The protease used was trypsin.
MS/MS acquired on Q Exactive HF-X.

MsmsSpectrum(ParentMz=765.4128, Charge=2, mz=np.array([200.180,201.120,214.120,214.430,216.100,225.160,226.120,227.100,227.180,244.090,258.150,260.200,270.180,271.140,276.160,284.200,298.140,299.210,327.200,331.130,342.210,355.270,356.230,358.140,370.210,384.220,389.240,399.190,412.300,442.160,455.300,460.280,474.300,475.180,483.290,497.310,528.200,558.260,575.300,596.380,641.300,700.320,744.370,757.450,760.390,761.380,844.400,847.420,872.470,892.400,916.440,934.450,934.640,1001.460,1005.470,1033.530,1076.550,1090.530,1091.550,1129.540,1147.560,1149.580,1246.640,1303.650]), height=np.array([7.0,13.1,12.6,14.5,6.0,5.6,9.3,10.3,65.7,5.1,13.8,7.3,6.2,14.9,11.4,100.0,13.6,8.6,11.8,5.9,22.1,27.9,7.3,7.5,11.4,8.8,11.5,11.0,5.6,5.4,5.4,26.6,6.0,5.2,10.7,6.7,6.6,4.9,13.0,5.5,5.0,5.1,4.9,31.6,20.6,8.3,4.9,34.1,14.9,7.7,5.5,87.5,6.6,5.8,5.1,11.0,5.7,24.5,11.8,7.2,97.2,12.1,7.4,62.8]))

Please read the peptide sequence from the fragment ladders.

The precursor ion at m/z 765.4128 carries charge 2+, so its neutral mass is 1528.811 Da.

y fragments, read from the C-terminus, starting with one water and one proton (19.018):
y2 276.160: +257.142 = a gap that could be E + K, or R + T
y3 389.240: +113.080 = L/I
y4 460.280: +71.040 = A
y5 575.300: +115.020 = D
y7 760.390: +185.090 = a gap that could be A + N, or G + Q
y8 847.420: +87.030 = S
y9 934.450: +87.030 = S
y10 1033.530: +99.080 = V
y? 1147.560: +114.030 = perhaps N, or G + G
y? 1246.640: +99.080 = V
y? 1303.650: +57.010 = G
MH+ minus the last y ion: 226.17 = perhaps L/I + L/I

b ladder, starting at 1.007 for a proton, read from the N-terminus:
b2 227.180: +226.173 = perhaps L/I + L/I
b3 284.200: +57.020 = G
b? 497.310: +213.110 = a gap that could be G + R, or N + V
b? 596.380: +99.070 = V

From these steps alone: (226.173 Da)GV(114.030 Da)VSS(185.090 Da)DAL(257.142 Da). L stands for leucine or isoleucine, which have the same mass.

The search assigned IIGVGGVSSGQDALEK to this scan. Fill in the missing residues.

226.173: II, 226.168 by calculation
114.030: GG, 114.043 by calculation
185.090: GQ, 185.080 by calculation
257.142: EK, 257.138 by calculation
Calculated mass 1528.810 Da; observed 1528.811 Da.

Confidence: near certain, 99%
Annotated peaks: 284.200 [b3] | 1147.560 [y12] | 934.450 [y9] | 227.180 [b2] | 1303.650 [y14] | 847.420 [y8] | 460.280 [y4] | 1090.530 [y11] | 760.390 [y7] | 271.140 [GVGG internal] | 258.150 [y2-H2O] | 575.300 [y5] | 214.120 [GVG internal] | 389.240 [y3] | 276.160 [y2] | 1033.530 [y10] | 1246.640 [y13] | 1129.540 [y12-H2O] | 497.310 [b6] | 596.380 [b7] | 916.440 [y9-H2O]